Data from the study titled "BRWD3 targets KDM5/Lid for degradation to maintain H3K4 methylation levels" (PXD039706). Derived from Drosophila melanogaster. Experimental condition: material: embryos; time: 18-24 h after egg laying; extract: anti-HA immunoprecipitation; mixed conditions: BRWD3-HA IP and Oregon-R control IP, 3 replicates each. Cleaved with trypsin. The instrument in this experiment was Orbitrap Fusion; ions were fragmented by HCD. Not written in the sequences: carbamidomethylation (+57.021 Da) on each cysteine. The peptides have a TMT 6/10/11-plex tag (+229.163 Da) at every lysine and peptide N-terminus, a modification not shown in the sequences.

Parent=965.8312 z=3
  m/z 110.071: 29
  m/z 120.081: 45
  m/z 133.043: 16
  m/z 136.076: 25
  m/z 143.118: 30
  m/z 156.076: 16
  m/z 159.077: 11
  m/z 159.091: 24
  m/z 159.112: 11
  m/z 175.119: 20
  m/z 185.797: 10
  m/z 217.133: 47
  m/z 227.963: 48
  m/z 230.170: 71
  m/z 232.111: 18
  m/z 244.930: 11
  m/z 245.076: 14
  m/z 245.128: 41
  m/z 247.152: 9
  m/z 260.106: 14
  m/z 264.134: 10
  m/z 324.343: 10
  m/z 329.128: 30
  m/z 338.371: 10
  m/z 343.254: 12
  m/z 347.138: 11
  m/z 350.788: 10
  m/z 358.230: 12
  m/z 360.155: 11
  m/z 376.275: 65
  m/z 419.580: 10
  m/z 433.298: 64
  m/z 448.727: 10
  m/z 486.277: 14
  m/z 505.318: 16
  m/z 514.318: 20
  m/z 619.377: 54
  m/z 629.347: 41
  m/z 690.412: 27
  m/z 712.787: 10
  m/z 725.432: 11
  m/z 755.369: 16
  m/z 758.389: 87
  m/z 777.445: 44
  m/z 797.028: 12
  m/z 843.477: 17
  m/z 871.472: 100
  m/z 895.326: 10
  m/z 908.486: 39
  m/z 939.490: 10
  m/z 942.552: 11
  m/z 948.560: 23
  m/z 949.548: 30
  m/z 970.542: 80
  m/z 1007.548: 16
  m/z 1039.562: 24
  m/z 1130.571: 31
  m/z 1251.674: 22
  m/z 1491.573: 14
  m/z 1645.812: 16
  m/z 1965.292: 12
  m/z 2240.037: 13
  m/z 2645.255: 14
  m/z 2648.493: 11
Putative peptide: QGVDEIVCVSVNDPFVMSAWGK (secure)
PTMs: only the fixed ones; Chemical formula: C123[13C]8H205N29[15N]2O38S2; Theoretical neutral mass: 2894.4712 Da; Precursor mass error: +0.2 ppm; Backbone bonds with an ion: 15 of 21; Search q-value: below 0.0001; Protein: Peroxiredoxin-5 (Prx5, Q960M4); Species: Drosophila melanogaster; Residues the ladder does not order: G2-V3, V9-D13, P14-F15
Fragment ions:
  m/z 110.071: 29 "?"
  m/z 120.081: 45 "F immonium"
  m/z 133.043: 16 "C(cam) immonium"
  m/z 136.076: 25 "?"
  m/z 143.118: 30 "?"
  m/z 156.076: 16 "?"
  m/z 159.077: 11 "SA internal"
  m/z 159.091: 24 "W immonium"
  m/z 159.112: 11 "?"
  m/z 175.119: 20 "?"
  m/z 185.797: 10 "?"
  m/z 217.133: 47 "PF-CO internal"
  m/z 227.963: 48 "?"
  m/z 230.170: 71 "whole tag"
  m/z 232.111: 18 "VC-CO internal"
  m/z 244.930: 11 "?"
  m/z 245.076: 14 "DE internal"
  m/z 245.128: 41 "PF internal"
  m/z 247.152: 9 "?"
  m/z 260.106: 14 "VC internal"
  m/z 264.134: 10 "?"
  m/z 324.343: 10 "?"
  m/z 329.128: 30 "CVS-H2O internal"
  m/z 338.371: 10 "?"
  m/z 343.254: 12 "?"
  m/z 347.138: 11 "CVS internal"
  m/z 350.788: 10 "?"
  m/z 358.230: 12 "b1"
  m/z 360.155: 11 "DPF internal"
  m/z 376.275: 65 "y1"
  m/z 419.580: 10 "?"
  m/z 433.298: 64 "y2"
  m/z 448.727: 10 "?"
  m/z 486.277: 14 "?"
  m/z 505.318: 16 "?"
  m/z 514.318: 20 "b3"
  m/z 619.377: 54 "y3"
  m/z 629.347: 41 "b4"
  m/z 690.412: 27 "y4"
  m/z 712.787: 10 "?"
  m/z 725.432: 11 "?"
  m/z 755.369: 16 "?"
  m/z 758.389: 87 "b5"
  m/z 777.445: 44 "y5"
  m/z 797.028: 12 "?"
  m/z 843.477: 17 "a6"
  m/z 871.472: 100 "b6"
  m/z 895.326: 10 "?"
  m/z 908.486: 39 "y6"
  m/z 939.490: 10 "?"
  m/z 942.552: 11 "?"
  m/z 948.560: 23 "?"
  m/z 949.548: 30 "?"
  m/z 970.542: 80 "b7"
  m/z 1007.548: 16 "y7"
  m/z 1039.562: 24 "?"
  m/z 1130.571: 31 "b8"
  m/z 1251.674: 22 "y9"
  m/z 1491.573: 14 "?"
  m/z 1645.812: 16 "?"
  m/z 1965.292: 12 "?"
  m/z 2240.037: 13 "?"
  m/z 2645.255: 14 "?"
  m/z 2648.493: 11 "?"